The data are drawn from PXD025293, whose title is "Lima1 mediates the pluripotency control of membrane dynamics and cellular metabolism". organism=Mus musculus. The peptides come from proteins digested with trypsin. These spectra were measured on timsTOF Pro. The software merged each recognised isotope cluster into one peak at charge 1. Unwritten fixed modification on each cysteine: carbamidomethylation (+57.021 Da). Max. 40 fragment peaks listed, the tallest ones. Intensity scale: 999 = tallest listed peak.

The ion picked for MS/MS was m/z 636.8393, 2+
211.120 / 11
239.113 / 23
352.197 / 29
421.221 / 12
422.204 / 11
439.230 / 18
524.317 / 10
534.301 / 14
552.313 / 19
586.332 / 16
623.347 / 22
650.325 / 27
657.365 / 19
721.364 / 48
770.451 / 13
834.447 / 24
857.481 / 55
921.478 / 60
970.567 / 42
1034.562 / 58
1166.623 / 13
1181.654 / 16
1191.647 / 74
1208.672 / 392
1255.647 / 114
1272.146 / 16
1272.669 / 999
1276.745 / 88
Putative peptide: unidentified
Neutral mass: 1271.664 Da